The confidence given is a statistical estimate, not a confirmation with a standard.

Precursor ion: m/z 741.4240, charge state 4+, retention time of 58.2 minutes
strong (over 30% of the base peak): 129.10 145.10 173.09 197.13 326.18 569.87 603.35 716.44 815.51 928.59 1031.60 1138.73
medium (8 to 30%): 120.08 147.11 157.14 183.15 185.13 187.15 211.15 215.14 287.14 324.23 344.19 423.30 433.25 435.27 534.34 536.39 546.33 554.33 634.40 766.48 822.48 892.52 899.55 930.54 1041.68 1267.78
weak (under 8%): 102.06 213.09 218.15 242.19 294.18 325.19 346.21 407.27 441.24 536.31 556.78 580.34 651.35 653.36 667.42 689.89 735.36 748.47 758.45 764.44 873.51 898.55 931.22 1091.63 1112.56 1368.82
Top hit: TANPLGNINHAIVMGSVIKPAVLATGFQK with an M+1 precursor
Assignment confidence: likely, 75%
Other candidates: TADPLGNINHAIVMGSVIKPAVLATGFQK (unlikely, 15%)
The fragments do not clearly separate these candidates.
Annotation (first sequence): [(120.08, "imm. F"), (129.10, "y1-18"), (145.10, "a2"), (147.11, "y1"), (173.09, "b2"), (287.14, "b3"), (325.19, "NPL internal"), (326.18, "y6(2+)"), (651.35, "y6"), (758.45, "y15(2+)"), (764.44, "y7"), (822.48, "y24(3+)"), (873.51, "y17(2+)"), (892.52, "y26(3+)"), (930.54, "y27(3+)"), (1031.60, "y10")]
Probably mixed in: ITEPILVLGISQAK, charge 2, m/z 741.46; its peaks: b2 215.14, y2 218.15, b3 344.19, y3 346.21, y4 433.25, b4 441.24, y5 546.33, b5 554.33, y6 603.35, b6 667.42, y7 716.44, b7 766.48, y8 815.51, y9 928.59, y10 1041.68, y11 1138.73, y12 1267.78, y13 1368.82

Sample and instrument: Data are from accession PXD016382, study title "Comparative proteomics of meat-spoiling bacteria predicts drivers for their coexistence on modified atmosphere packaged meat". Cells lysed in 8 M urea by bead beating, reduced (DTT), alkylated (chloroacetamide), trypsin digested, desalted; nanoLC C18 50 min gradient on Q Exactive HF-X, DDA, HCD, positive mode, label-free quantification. The sample: material: bacterial cells; medium: meat simulation medium; time: exponential growth phase. enzyme=trypsin. The measurements used Q Exactive HF-X as the mass spectrometer and HCD for fragmentation.